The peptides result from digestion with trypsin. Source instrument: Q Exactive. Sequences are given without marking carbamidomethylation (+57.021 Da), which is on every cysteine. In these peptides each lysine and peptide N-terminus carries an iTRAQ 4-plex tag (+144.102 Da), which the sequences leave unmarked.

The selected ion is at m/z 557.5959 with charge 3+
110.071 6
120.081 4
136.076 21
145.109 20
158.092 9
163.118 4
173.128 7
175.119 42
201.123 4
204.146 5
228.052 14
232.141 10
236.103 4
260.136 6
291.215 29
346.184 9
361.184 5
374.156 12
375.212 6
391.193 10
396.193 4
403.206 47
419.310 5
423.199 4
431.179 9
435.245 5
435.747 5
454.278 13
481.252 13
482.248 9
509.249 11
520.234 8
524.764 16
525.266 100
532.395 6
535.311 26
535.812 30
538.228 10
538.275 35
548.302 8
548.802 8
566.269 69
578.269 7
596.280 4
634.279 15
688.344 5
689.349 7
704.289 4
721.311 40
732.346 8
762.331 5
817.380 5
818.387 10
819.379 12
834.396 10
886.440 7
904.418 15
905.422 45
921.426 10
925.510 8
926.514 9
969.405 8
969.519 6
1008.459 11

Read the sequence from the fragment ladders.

Given a precursor m/z of 557.5959 and a charge of 3+, the neutral mass equals 1669.766 Da.

From the C-terminus, the y series, with water plus one proton (19.018) as its origin:
y1 175.119: +156.101 = R
y3 391.193: +216.074 = possibly D + T, or E + S
y4 520.234: +129.041 = E
y5 634.279: +114.045 = N
y6 721.311: +87.032 = S
y7 834.396: +113.085 = L/I
y8 921.426: +87.030 = S
y9 1008.459: +87.033 = S
The last y ion falls 662.31 short of MH+, which corresponds to an unassigned stretch

The b ladder begins at 1.007 (a proton) and is read from the N-terminus:
b1 232.141: +231.134 = S with the terminal +144.10
b3 403.206: +171.065 = possibly G + N
b4 566.269: +163.063 = Y

The complement of y 1008.459 lies 97.05 from b 566.269: P

That gives S(171.065 Da)YPSSLSNE(216.074 Da)R; these steps do not settle the rest. Any L could be I.

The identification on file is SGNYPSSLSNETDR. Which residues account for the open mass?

The gap of 171.065 is GN, calculated 171.064.
The gap of 216.074 is TD, calculated 216.075.
Whole peptide: calculated 1669.767 Da, measured 1669.766.

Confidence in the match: very high
Ion assignments:
- 175.119: y(1)
- 391.193: y(3)
- 520.234: y(4)
- 634.279: y(5)
- 721.311: y(6)
- 834.396: y(7)
- 921.426: y(8)
- 1008.459: y(9)
- 232.141: b(1)
- 403.206: b(3)
- 566.269: b(4)
- 158.092: y(1)-NH3
- 704.289: y(6)-NH3
- 732.346: b(6)-H2O
- 819.379: b(7)-H2O
- 204.146: a(1)
- 375.212: a(3)
- 538.275: a(4)
- 136.076: imm. Y
- 145.109: whole tag